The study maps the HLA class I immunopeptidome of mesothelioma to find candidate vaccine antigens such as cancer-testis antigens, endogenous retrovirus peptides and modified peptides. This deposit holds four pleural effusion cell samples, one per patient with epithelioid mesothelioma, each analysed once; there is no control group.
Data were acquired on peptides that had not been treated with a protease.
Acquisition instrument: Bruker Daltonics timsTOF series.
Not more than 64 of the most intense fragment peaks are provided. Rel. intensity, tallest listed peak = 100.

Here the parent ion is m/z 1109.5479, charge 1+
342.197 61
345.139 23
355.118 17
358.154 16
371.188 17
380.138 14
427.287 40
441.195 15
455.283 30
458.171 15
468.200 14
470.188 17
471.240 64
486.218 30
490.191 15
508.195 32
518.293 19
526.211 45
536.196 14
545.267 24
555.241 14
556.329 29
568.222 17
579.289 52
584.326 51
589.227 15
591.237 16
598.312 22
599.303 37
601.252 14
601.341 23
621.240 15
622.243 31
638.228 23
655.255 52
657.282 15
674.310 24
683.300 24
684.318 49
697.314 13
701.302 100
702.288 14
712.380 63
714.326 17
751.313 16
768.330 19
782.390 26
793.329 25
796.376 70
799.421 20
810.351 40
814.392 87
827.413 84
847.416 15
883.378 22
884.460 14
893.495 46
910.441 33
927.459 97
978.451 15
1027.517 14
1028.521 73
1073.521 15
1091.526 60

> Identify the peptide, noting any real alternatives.
LLDIEQDTY
Confidence: 90%
Also possible: -

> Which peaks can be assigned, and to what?
b3: 342.20
QDT internal: 345.14
DIE internal: 358.15
IEQ internal: 371.19
y3-H2O: 380.14
a4: 427.29
b4: 455.28
LDIE internal: 471.24
DIEQ internal: 486.22
y4-H2O: 508.20
y4: 526.21
a5: 556.33
b5: 584.33
y5-NH3: 638.23
y5: 655.26
b6: 712.38
y6-NH3: 751.31
y6: 768.33
a7: 799.42
b7: 827.41
y7: 883.38
b8-H2O: 910.44
y8-H2O: 978.45
precursor-H2O: 1091.53